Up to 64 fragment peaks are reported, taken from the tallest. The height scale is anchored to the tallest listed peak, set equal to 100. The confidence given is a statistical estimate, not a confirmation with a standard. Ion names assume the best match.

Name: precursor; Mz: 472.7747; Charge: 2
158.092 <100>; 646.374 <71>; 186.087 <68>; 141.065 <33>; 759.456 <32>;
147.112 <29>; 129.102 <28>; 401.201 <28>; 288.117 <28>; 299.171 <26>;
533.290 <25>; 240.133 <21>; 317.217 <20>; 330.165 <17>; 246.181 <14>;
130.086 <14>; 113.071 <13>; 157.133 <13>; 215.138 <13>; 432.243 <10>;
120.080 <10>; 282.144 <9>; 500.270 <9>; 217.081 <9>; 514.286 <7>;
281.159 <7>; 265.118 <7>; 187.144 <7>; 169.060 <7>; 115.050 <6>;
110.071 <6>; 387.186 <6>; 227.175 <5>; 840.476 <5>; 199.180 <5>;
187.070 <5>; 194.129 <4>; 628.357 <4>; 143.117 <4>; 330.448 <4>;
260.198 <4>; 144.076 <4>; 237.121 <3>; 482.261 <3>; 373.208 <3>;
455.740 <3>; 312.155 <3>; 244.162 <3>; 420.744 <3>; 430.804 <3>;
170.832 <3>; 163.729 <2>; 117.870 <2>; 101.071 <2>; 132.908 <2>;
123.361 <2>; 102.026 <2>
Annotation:
a2	158.092
y6	646.374
b2	186.087
y7	759.456
y1	147.112
y1-H2O	129.102
int LTDA	401.201
int TDA	288.117
b3	299.171
y5	533.290
y3	317.217
int LTD	330.165
y2	246.181
y1-NH3	130.086
int LT	215.138
y4	432.243
b3-NH3	282.144
int TD	217.081
b3-H2O	281.159
int LT-CO	187.144
b2-NH3	169.060
int TDAV	387.186
int IL	227.175
int IL-CO	199.180
int DA	187.070
int LTD-H2O	312.155
Candidates, best first:
- NAILTDAVK (almost certain, 99%)
Modified residues: none
Monoisotopic mass: 943.5338 Da
Explained intensity: 75%
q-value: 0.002
Precursor neutral mass: 943.535 Da
Residues the ladder does not order: N1-A2

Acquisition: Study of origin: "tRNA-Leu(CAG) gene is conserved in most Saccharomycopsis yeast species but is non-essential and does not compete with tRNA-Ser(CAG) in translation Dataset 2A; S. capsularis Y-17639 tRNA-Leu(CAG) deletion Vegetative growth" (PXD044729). Sample from Saccharomycopsis capsularis. The sample: strain: NRRL Y-17639; genotype: tRNA-Leu(CAG) deletion; material: cells; medium: YPD agar; time: 3 days vegetative growth. Digest: trypsin. Instrument for these spectra: Q Exactive. Processing: isotope clusters collapsed and converted to charge 1; other peaks left as measured.